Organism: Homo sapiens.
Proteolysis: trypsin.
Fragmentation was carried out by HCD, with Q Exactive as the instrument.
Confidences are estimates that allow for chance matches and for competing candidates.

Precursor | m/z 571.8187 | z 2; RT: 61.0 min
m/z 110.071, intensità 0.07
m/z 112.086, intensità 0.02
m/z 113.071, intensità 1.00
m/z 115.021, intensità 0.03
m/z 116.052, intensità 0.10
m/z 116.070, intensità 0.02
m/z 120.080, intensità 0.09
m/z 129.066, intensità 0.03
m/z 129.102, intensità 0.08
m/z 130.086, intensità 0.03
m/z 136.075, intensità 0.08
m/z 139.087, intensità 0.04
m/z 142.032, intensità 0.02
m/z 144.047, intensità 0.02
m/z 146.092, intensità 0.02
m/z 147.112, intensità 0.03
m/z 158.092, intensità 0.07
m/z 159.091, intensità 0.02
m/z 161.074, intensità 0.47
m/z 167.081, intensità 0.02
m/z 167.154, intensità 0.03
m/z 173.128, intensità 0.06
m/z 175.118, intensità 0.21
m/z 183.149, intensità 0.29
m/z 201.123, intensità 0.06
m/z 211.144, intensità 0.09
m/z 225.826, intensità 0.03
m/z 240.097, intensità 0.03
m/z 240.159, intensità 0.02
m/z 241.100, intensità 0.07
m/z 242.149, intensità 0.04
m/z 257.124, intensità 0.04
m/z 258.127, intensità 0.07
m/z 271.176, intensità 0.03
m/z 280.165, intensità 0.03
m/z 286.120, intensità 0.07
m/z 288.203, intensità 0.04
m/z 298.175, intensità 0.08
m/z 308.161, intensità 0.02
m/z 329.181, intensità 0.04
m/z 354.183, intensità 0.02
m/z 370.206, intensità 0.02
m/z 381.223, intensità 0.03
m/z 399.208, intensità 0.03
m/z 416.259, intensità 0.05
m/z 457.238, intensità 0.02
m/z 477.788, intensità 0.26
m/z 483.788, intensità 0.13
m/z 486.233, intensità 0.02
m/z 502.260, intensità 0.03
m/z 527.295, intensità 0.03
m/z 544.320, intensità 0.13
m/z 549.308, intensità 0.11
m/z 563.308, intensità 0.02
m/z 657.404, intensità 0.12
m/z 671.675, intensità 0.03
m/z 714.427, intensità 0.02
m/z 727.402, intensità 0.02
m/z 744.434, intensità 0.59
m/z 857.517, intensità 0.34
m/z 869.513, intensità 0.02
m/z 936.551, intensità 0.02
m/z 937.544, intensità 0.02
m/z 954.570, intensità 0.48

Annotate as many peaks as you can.
y1 +R 175.118
y2 +I 288.203
y3 +Q 416.259
y4 +Q 544.320
y5 +L 657.404
y6 +S 744.434
y7 +I 857.517
y8 +P 954.570
y8++ 477.788
b2 +(+57.02)-MP 286.120
b3 +I 399.208
b4 +S 486.233
y1-NH3 158.092
y2-NH3 271.176
y4-NH3 527.295
y6-NH3 727.402
y8-H2O 936.551
y8-NH3 937.544
a1 161.074
a2 258.127
prec-NH3++ 563.308
internal IS-CO 173.128
internal PI-CO 183.149
internal IS 201.123
internal PI 211.144
internal LQ 242.149
internal QQ 257.124
internal PIS-H2O 280.165
internal PIS 298.175
internal SLQ 329.181
internal LQQ 370.206
internal SLQQ 457.238
imm(R-NH3) 112.086

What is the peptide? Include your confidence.
(+57.02)-MPISLQQIR - 85% or M(+57.02)PISLQQIR - 5%
Too few site-determining ions to place the modification firmly.

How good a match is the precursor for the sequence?
Error in ppm: -4.3 (calculated m/z 571.8212).

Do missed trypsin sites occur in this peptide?
Zero.